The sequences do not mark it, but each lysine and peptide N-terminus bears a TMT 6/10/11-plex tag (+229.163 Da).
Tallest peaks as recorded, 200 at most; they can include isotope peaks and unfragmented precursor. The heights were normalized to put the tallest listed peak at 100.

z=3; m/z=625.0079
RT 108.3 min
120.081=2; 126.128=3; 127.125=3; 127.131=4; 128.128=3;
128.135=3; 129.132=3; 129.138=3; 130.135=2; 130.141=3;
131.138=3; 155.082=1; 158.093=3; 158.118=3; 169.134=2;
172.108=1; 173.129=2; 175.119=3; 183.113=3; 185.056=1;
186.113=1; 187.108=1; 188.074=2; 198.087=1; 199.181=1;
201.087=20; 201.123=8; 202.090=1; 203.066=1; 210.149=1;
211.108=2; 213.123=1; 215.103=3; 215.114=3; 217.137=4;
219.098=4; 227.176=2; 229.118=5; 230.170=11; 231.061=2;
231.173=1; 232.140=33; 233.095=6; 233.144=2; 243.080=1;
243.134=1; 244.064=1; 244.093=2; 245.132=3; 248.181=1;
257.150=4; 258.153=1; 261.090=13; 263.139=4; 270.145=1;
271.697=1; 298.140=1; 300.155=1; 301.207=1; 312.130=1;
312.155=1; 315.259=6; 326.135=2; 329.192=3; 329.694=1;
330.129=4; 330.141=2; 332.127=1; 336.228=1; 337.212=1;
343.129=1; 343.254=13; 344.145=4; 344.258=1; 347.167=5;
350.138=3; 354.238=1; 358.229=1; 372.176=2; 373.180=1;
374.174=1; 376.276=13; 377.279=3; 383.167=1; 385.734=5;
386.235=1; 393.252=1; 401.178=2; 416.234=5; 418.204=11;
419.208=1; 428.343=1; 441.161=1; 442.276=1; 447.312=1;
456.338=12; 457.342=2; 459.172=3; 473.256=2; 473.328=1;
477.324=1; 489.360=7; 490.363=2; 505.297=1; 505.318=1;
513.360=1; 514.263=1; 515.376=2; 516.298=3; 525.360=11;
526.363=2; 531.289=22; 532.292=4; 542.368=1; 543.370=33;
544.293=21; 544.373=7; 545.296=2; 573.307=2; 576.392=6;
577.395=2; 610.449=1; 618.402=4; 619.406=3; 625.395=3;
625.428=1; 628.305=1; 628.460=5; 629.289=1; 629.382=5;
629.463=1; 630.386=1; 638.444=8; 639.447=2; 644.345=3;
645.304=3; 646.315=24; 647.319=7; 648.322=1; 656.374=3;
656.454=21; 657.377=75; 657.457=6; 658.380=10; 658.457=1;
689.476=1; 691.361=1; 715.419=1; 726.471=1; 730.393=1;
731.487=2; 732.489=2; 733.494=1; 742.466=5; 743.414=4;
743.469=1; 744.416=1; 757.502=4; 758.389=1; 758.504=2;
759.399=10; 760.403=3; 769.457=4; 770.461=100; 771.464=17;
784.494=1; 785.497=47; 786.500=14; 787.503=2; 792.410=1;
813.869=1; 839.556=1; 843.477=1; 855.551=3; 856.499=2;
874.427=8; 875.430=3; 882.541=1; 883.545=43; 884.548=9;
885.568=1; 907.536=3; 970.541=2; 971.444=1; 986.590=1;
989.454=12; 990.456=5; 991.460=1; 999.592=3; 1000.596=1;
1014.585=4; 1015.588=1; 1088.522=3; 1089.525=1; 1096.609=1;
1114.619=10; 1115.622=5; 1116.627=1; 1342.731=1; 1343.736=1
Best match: IISIEVDDLDIADGR
Probability: 99%
Theoretical neutral mass: 1872.0043 Da; Mass error: -1.3 ppm; Bonds covered: 14 of 14; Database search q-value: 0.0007; Protein: Uninflatable, isoform C (uif, E1JHA6); Taxon: Drosophila melanogaster; Observed mass: 1872.002 Da; Residues the ladder does not order: none
Peak labels: reporter at 126.128; reporter at 127.125; reporter at 127.131; reporter at 128.128; reporter at 128.135; reporter at 129.132; reporter at 129.138; reporter at 130.135; reporter at 130.141; reporter at 131.138; y1-NH3+ at 158.093; y1+ at 175.119; y2-NH3+ at 215.114; intact tag at 230.170; intact tag isotope at 231.173; y2+ at 232.140; y2+ isotope at 233.144; int. ADG at 244.093; int. DIA at 300.155; a1+ at 315.259; int. EVD-H2O at 326.135; int. VDD at 330.129; y3-NH3+ at 330.141; b1+ at 343.254; int. EVD at 344.145; b1+ isotope at 344.258; y3+ at 347.167; y4-NH3+ at 401.178; y4+ at 418.204; y4+ isotope at 419.208; a2+ at 428.343; b2+ at 456.338; b2+ isotope at 457.342; int. EVDD at 459.172; y5-NH3+ at 514.263; a3+ at 515.376; b3-H2O+ at 525.360; b3-H2O+ isotope at 526.363; y5+ at 531.289; y5+ isotope at 532.292; b3+ at 543.370; b3+ isotope at 544.373; y6-H2O+ at 628.305; a4+ at 628.460; y6-NH3+ at 629.289; a4+ isotope at 629.463; b4-H2O+ at 638.444; b4-H2O+ isotope at 639.447; y6+ at 646.315; y6+ isotope at 647.319; y6+ 2nd isotope at 648.322; b4+ at 656.454; b4+ isotope at 657.457; b4+ 2nd isotope at 658.457; a5+ at 757.502; a5+ isotope at 758.504; y7+ at 759.399; y7+ isotope at 760.403; b5+ at 785.497; b5+ isotope at 786.500; b5+ 2nd isotope at 787.503; y8+ at 874.427; y8+ isotope at 875.430; y9-H2O+ at 971.444; y9+ at 989.454; y9+ isotope at 990.456; y9+ 2nd isotope at 991.460; b7+ at 999.592; b7+ isotope at 1000.596; y10+ at 1088.522; y10+ isotope at 1089.525; b8-H2O+ at 1096.609; b8+ at 1114.619; b8+ isotope at 1115.622; b8+ 2nd isotope at 1116.627; b10+ at 1342.731; b10+ isotope at 1343.736

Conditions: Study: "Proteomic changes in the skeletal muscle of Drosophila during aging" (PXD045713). Taxon: Drosophila melanogaster. The study asks how the skeletal muscle proteome of Drosophila changes with age, as part of work on the ubiquitin-conjugating enzyme UBE2D/eff in proteostasis. Thoraces from young (1-week) and old (8-week) male w1118 flies (5 biological replicates each) were TMT-labelled, pooled and fractionated, so every run holds all samples. Recorded for this sample: run type: fraction series; strain: w1118; material: thorax (skeletal muscle), male; mixed conditions: age 1 week and 8 weeks; fraction: 15. Protease used: trypsin. Spectra were acquired by HCD fragmentation; the instrument was Orbitrap Fusion.